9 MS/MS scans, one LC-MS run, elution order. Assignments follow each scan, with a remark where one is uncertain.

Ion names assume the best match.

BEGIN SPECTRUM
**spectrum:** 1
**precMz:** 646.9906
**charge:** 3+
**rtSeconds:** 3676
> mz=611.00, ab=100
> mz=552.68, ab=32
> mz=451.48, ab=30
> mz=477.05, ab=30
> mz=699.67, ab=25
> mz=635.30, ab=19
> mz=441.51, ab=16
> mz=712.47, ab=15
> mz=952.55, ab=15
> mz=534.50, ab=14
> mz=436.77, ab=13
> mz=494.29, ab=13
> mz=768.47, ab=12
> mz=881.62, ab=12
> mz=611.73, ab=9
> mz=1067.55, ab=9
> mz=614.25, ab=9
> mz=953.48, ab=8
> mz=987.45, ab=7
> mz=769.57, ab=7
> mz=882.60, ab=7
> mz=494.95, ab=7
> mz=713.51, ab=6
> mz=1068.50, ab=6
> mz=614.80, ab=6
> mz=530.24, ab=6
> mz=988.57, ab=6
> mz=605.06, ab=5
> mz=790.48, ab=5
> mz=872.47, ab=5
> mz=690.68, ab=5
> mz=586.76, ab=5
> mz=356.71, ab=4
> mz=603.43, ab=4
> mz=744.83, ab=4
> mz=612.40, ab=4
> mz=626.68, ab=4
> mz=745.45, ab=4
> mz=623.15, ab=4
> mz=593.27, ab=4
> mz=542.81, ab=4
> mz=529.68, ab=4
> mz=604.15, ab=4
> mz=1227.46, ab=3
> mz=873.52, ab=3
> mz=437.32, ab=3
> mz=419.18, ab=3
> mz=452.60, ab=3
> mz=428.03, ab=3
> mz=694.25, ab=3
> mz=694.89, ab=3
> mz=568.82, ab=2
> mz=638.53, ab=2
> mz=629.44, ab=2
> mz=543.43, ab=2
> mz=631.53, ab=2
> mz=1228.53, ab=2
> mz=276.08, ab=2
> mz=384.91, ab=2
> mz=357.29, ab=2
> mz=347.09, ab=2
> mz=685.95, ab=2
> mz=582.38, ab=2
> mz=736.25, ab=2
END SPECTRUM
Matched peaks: b1 419.18 | y4²⁺ 436.77 | b5²⁺ 441.51 | y1 451.48 | y1 iso1 452.60 | b6²⁺ 477.05 | y5²⁺ 494.29 | b7²⁺ or y2-H2O 534.50 | y2 552.68 | b2 582.38 | b8²⁺ 614.25 | y3 712.47 | y3 iso1 713.51 | b4 768.47 | b4 iso1 769.57 | y4 872.47 | y4 iso1 873.52 | b5 881.62 | b5 iso1 882.60 | b6 952.55 | b6 iso1 953.48 | y5 987.45 | b7 1067.55 | b7 iso1 1068.50
Sequences that fit:
#1 [TMTpro]-NYGELADC[Carbamidomethyl]C[Carbamidomethyl]TK[TMTpro]	99%
PTMs: a TMTpro tag on the N-terminus, carbamidomethylation on C8, carbamidomethylation on C9 and a TMTpro tag on K11; Error: +1.4 ppm; From protein: Albumin (Alb, P07724); Observed mass: 1937.950 Da; Cleavage: one end was not made by the enzyme

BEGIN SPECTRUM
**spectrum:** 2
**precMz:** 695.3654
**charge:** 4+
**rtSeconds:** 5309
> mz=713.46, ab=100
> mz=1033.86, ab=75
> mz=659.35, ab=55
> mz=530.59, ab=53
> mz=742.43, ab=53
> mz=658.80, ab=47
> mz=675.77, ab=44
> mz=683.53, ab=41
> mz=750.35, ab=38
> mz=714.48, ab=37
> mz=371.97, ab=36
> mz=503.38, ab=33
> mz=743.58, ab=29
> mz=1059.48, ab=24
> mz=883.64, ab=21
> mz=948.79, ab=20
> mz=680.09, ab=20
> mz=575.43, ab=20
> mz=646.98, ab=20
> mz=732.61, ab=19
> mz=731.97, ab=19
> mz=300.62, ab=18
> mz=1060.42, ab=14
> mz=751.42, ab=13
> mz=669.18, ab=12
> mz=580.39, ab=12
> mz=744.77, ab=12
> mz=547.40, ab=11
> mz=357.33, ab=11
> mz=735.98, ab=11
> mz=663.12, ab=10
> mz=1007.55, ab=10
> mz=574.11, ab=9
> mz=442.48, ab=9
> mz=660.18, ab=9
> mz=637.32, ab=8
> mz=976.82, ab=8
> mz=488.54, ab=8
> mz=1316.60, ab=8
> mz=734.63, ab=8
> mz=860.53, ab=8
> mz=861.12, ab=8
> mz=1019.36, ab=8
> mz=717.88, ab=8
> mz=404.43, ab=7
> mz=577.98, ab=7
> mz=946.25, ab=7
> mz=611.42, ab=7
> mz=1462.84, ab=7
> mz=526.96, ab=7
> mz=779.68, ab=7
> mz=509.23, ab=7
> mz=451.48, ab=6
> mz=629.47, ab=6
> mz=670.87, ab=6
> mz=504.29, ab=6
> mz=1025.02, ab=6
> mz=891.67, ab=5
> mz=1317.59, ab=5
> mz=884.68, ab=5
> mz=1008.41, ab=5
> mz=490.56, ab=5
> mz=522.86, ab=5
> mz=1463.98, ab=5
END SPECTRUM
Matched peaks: b4²⁺ 357.33 | y7²⁺ 371.97 | b1 404.43 | b6²⁺ 442.48 | b2 503.38 | b2 iso1 504.29 | y10²⁺ 530.59 | b8²⁺ 547.40 | y11²⁺ 574.11 | y6 629.47 | b11²⁺ 646.98 | y13²⁺ 658.80 | b4 713.46 | b4 iso1 714.48 | b13²⁺ 731.97 | y7 742.43 | y7 iso1 743.58 | b16²⁺ 860.53 | b6 883.64 | b6 iso1 884.68 | y20²⁺ 948.79 | y21²⁺ 976.82 | b19²⁺ 1019.36 | y22²⁺ 1033.86 | y10 1059.48 | y10 iso1 1060.42 | y13 1316.60 | y13 iso1 1317.59 | b13 1462.84 | b13 iso1 1463.98
Sequences that fit:
#1 [TMTpro]-VVPLP[Oxidation]GPP[Oxidation]GAAGLP[Oxidation]GSP[Oxidation]GFP[Oxidation]GPQGDR	65%
Observed mass: 2777.432 Da

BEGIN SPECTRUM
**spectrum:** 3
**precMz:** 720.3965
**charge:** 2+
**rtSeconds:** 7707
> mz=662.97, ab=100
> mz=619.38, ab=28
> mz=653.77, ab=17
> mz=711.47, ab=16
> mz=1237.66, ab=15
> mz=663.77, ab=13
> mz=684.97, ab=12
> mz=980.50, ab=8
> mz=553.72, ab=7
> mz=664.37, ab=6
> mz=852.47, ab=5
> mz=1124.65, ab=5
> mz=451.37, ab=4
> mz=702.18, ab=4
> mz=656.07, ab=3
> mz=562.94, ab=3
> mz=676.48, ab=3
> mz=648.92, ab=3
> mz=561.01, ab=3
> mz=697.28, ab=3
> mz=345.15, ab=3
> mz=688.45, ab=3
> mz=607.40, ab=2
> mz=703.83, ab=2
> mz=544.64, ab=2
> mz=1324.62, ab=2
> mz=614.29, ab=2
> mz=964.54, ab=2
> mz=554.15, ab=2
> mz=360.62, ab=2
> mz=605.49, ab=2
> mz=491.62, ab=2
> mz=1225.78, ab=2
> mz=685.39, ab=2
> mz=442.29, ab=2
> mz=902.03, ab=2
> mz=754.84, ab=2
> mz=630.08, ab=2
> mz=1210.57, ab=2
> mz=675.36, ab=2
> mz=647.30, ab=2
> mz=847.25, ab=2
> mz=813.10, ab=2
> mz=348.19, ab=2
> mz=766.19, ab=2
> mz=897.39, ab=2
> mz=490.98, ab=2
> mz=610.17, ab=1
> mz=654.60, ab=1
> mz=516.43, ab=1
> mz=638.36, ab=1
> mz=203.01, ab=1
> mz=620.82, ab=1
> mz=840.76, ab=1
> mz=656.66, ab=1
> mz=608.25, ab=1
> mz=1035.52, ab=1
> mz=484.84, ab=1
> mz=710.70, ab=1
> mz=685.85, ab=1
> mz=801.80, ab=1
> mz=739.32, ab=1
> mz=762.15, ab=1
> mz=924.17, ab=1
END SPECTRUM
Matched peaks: b4 852.47 | b5 980.50 | b7 1124.65 | b8 1237.66 | b9 1324.62
Sequences that fit:
#1 [TMTpro]-WFTIQSGLSP	90%
PTMs: a TMTpro tag on the N-terminus; Error: +0.2 ppm; From protein: Tectonin beta-propeller repeat-containing protein 1 (Tecpr1, Q80VP0); Observed mass: 1438.778 Da; Cleavage: one end was not made by the enzyme

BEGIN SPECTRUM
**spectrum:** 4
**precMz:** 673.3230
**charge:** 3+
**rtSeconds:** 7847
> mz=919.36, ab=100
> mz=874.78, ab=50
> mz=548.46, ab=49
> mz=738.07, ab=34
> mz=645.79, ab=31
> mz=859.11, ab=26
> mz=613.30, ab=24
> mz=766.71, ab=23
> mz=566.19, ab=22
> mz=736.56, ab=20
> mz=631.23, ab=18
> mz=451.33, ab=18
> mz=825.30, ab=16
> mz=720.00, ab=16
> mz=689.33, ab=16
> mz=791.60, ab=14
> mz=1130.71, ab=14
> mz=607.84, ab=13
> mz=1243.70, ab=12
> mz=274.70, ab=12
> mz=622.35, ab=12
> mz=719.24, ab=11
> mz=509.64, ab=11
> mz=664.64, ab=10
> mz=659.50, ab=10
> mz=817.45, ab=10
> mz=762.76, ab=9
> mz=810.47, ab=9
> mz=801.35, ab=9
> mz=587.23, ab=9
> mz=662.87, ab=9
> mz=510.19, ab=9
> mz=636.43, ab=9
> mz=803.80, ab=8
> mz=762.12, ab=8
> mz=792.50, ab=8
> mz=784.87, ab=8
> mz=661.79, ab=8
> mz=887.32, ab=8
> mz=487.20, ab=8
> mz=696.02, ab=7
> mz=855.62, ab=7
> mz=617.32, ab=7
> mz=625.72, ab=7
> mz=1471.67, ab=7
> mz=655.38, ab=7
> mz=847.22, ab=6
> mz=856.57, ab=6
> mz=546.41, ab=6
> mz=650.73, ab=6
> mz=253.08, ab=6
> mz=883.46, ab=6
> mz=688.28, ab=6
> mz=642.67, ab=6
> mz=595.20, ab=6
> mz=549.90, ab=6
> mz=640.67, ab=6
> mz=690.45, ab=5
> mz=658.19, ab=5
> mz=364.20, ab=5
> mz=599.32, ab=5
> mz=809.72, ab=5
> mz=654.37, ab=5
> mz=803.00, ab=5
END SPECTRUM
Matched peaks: y2 253.08 | y4 487.20 | b7²⁺ 631.23 | b8²⁺ 688.28 | b9²⁺ 738.07 | b10²⁺ 766.71 | b4 855.62 | b12-H2O²⁺ 874.78 | b12²⁺ 883.46 | y8 887.32 | b13²⁺ 919.36
Sequences that fit:
#1 [TMTpro]-YC[Carbamidomethyl]VQYLEDVGSFAY	90%
PTMs: a TMTpro tag on the N-terminus and carbamidomethylation on C2; Error: +0.4 ppm; From protein: Geranylgeranyl pyrophosphate synthase (Ggps1, Q9WTN0); Observed mass: 2016.947 Da; Cleavage: one end was not made by the enzyme

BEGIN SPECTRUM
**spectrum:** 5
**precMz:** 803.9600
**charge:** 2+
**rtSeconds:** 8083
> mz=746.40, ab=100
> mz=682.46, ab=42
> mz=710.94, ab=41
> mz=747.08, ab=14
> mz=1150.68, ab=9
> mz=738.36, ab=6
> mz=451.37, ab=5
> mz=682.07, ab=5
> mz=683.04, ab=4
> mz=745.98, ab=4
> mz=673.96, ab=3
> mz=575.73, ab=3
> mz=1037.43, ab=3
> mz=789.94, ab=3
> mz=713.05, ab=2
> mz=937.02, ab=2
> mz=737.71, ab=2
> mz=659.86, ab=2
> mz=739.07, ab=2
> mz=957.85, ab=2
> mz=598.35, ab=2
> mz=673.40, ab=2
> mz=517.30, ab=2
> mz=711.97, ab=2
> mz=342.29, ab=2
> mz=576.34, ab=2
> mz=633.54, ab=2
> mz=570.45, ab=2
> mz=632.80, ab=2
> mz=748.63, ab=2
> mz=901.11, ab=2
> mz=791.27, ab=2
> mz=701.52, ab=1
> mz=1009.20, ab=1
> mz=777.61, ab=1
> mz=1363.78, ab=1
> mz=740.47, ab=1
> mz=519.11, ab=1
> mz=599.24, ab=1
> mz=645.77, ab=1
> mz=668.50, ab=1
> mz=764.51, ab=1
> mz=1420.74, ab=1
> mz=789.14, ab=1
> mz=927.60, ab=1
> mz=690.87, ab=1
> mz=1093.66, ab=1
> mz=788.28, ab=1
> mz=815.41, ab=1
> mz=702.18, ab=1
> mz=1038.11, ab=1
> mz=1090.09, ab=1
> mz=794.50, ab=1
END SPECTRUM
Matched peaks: b7 1037.43 | b8 1150.68
Sequences that fit:
#1 [TMTpro]-SNFSLAILNVGAP	90%
PTMs: a TMTpro tag on the N-terminus; Error: +0.2 ppm; From protein: ATP-dependent 6-phosphofructokinase, liver type (Pfkl, P12382); Observed mass: 1605.905 Da; Cleavage: one end was not made by the enzyme

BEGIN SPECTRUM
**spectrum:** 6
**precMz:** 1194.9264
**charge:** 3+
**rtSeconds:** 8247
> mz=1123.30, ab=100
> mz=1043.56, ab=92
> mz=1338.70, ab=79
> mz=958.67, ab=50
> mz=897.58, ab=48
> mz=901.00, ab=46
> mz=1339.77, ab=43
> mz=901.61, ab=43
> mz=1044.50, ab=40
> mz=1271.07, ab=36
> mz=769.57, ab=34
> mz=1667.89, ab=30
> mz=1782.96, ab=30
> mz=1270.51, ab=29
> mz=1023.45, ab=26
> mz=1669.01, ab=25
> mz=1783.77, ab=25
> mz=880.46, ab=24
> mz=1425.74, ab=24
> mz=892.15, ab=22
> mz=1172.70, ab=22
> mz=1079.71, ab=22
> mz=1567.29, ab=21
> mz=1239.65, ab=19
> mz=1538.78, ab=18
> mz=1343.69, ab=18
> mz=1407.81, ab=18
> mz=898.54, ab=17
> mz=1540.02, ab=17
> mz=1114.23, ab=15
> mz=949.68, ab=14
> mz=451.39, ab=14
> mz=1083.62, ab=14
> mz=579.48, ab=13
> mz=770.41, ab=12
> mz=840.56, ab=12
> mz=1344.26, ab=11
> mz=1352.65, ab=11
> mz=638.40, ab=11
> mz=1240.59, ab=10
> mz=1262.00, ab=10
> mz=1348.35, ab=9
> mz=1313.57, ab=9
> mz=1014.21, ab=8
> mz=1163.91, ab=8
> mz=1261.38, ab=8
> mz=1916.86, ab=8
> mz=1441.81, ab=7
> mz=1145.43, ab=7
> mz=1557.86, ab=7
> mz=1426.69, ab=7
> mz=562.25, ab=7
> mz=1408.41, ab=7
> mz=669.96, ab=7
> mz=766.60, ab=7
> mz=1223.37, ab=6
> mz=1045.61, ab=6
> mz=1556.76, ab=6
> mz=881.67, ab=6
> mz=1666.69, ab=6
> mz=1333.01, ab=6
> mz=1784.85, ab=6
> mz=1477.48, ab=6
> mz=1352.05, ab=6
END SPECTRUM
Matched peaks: y1 451.39 | y2-NH3 562.25 | y2 579.48 | b3 638.40 | b9²⁺ 669.96 | b4 766.60 | y3 769.57 | y3 iso1 770.41 | y4 840.56 | b5 880.46 | b13²⁺ or y12-H2O²⁺ 892.15 | y5 897.58 | y5 iso1 898.54 | y12²⁺ 901.00 | y13²⁺ 958.67 | b15²⁺ 1014.21 | y14²⁺ 1023.45 | b6 1043.56 | b6 iso1 1044.50 | y15²⁺ 1079.71 | y6 1083.62 | y16-H2O²⁺ 1114.23 | y16²⁺ 1123.30 | y17²⁺ 1172.70 | b8 1239.65 | b8 iso1 1240.59 | y19²⁺ 1271.07 | y8 1313.57 | b9 1338.70 | b9 iso1 1339.77 | y20²⁺ 1352.65 | b22²⁺ or b10-H2O 1407.81 | b10 1425.74 | b10 iso1 1426.69 | y9 1441.81 | b11 1538.78 | y10 1556.76 | b24-H2O²⁺ 1557.86 | b12 1667.89 | b12 iso1 1669.01 | b13 1782.96 | b13 iso1 1783.77
Sequences that fit:
#1 [TMTpro]-SFVQNYPVVSIEDPFDQDDWGAW[Trp->Kynurenin]QK[TMTpro]	90%
PTMs: a TMTpro tag on the N-terminus, oxidation to kynurenine on W23 and a TMTpro tag on K25; Error: -0.7 ppm; From protein: Alpha-enolase (Eno1, P17182); Observed mass: 3581.757 Da

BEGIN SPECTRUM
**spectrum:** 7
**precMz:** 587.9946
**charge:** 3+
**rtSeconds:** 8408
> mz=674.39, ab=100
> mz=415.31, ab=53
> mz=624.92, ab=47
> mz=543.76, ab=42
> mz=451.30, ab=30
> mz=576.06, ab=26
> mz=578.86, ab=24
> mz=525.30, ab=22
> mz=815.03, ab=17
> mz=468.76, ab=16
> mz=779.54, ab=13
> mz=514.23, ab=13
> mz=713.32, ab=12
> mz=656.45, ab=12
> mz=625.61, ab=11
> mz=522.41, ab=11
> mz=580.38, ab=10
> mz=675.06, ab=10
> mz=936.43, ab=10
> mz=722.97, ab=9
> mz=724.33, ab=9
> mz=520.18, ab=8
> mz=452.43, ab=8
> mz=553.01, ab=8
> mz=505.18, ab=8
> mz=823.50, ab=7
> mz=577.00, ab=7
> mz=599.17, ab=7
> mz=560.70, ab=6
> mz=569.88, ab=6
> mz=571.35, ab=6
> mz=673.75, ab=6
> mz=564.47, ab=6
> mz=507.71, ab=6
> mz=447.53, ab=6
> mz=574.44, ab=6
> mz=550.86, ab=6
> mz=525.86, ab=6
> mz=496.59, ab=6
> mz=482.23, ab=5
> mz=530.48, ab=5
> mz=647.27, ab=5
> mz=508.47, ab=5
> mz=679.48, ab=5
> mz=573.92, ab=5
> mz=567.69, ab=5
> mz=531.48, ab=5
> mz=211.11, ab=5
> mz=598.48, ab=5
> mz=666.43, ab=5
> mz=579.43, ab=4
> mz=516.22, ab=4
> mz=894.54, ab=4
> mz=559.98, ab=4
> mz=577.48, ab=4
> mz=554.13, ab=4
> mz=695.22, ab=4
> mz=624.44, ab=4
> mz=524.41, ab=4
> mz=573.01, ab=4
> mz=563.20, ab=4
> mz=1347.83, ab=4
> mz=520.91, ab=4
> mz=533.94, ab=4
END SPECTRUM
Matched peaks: y4 415.31 | b6²⁺ 468.76 | y5 514.23 | b7²⁺ 525.30 | b8-H2O²⁺ 580.38 | b9²⁺ 624.92 | y13-H2O²⁺ 656.45 | b10²⁺ 674.39 | y7 713.32 | b11²⁺ 722.97 | b12²⁺ 779.54 | b13²⁺ 815.03 | b5 823.50 | b6 936.43 | b10 1347.83
Sequences that fit:
#1 [TMTpro]-QGFGELLQAVPLAD	90%
PTMs: a TMTpro tag on the N-terminus; Error: -0.8 ppm; From protein: DNA repair nuclease/redox regulator APEX1 (Apex1, P28352); Observed mass: 1760.962 Da; Cleavage: one end was not made by the enzyme

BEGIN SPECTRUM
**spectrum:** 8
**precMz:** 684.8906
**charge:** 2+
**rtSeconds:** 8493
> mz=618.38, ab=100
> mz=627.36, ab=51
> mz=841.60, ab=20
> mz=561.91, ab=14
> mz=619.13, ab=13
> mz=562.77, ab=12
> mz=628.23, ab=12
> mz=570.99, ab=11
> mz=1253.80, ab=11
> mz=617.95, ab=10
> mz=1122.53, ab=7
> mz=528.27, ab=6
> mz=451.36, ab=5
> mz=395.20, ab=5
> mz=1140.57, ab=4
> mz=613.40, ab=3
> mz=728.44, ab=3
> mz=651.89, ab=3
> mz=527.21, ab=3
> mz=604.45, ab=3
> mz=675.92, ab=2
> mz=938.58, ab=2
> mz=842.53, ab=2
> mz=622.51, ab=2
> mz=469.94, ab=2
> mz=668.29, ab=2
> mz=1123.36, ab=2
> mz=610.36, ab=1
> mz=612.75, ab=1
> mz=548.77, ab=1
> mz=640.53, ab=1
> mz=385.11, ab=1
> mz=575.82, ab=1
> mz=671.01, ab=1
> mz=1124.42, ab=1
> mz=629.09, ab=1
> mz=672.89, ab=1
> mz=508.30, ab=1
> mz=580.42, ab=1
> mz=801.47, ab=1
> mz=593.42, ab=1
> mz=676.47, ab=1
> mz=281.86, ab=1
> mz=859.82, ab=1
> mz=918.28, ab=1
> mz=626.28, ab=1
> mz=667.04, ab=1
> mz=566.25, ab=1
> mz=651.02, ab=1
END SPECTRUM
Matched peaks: y5 528.27 | precursor-H2O²⁺ 675.92 | b3 728.44 | b4 841.60 | b4 iso1 842.53 | b5 938.58 | b7-H2O 1122.53 | b7-H2O iso1 1123.36 | b7 1140.57 | b8 1253.80
Sequences that fit:
#1 [TMTpro]-YFILPDSLP	90%
PTMs: a TMTpro tag on the N-terminus; Error: +0.4 ppm; From protein: Small nuclear ribonucleoprotein Sm D1 (Snrpd1, P62315); Observed mass: 1367.767 Da; Cleavage: one end was not made by the enzyme

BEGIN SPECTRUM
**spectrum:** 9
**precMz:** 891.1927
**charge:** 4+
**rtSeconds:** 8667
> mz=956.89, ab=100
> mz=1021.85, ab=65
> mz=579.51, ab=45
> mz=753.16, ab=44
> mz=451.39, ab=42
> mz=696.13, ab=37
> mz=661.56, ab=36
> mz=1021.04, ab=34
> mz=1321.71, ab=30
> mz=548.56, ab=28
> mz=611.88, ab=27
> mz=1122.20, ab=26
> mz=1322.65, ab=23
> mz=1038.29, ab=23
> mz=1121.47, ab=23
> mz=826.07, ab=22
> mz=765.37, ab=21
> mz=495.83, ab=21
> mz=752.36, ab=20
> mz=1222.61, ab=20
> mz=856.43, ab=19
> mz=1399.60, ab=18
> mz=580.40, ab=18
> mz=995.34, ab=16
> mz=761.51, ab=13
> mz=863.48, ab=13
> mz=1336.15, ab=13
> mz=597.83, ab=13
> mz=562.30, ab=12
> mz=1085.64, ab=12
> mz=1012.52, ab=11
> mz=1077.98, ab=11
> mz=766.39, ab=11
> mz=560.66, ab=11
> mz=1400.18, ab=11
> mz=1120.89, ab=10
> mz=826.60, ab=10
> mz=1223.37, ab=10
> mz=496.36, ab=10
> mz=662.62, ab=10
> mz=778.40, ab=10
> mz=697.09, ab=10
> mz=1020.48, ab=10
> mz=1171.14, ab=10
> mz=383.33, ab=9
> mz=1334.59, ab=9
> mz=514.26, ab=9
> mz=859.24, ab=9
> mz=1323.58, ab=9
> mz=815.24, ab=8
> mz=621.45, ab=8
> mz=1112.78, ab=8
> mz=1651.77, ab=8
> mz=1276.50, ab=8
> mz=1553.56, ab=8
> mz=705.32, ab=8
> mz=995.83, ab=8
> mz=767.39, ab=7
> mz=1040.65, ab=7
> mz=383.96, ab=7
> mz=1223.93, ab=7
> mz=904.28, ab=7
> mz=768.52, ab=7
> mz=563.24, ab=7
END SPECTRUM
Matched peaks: y3²⁺ 383.33 | y1 451.39 | y2-NH3 or b7²⁺ 562.30 | y2 579.51 | y2 iso1 580.40 | y7²⁺ 597.83 | b9²⁺ 661.56 | y3 765.37 | b12²⁺ 826.07 | b5 863.48 | y13²⁺ 956.89 | y14²⁺ 1021.04 | y15²⁺ 1077.98 | y16²⁺ 1121.47 | b8 1222.61 | b9 1321.71 | b9 iso1 1322.65 | b22²⁺ 1399.60
Sequences that fit:
#1 [TMTpro]-SFVQN[Ammonia-loss]YPVVSIEDPFDQDDWGAWQK[TMTpro]	35%
Observed mass: 3560.742 Da

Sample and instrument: Material from Mus musculus was analysed. Conditions of this sample: material: retina; mixed conditions: nine mouse strains at 4, 12 and 18 months, both sexes, plus pooled carrier channel. The sample was digested using trypsin. Instrument: Orbitrap Eclipse (fragmentation by CID). Low-resolution MS/MS; allow 0.5 m/z on fragment masses.